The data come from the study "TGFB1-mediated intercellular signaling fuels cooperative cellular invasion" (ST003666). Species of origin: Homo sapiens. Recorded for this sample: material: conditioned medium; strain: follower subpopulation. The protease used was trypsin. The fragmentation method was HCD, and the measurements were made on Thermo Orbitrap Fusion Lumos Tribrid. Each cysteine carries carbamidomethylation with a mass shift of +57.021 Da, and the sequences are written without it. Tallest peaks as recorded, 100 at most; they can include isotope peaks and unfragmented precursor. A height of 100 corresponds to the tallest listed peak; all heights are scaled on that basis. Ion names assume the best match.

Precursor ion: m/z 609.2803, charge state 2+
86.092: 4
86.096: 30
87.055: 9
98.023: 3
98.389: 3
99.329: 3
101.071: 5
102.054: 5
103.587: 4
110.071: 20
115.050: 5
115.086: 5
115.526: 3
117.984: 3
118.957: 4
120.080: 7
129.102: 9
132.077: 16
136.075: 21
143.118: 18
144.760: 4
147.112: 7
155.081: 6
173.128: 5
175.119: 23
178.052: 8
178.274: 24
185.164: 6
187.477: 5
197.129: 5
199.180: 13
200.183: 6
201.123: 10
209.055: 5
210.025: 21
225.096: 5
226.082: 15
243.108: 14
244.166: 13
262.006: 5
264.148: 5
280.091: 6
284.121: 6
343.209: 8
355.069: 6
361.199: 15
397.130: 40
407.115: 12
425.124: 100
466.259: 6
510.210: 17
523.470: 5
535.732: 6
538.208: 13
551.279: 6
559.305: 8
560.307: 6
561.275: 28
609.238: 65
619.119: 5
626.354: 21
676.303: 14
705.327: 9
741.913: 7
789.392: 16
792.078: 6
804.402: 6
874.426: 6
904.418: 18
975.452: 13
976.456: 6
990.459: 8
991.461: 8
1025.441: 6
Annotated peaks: 175.119 y1 +R; 361.199 y2 +W; 561.275 y4 +AE; 676.303 y5 +D; 789.392 y6 +L; 904.418 y7 +D; 975.452 y8 +A; 243.108 b2 +NQ; 225.096 b2-H2O; 226.082 b2-NH3; 1025.441 b9-H2O; 87.055 a1; 86.096 imm. L/I; 101.071 imm. Q; 102.054 imm. E; 976.456 y8 isotope
Peptide call: NQADLDAEWR
Certainty: 0.99
Modified residues: none
Formula: C51H76N16O19
Matched intensity: 25%
Cleavages seen: 7 of 9
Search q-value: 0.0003
Protein: Glypican-1 (GPC1, P35052)
Position in protein: 282-291
Protein's organism: Homo sapiens
Precursor neutral mass: 1216.546 Da
Cleavage: one end was not made by the enzyme
Residues whose order the peaks leave open: N1-Q2, A7-E8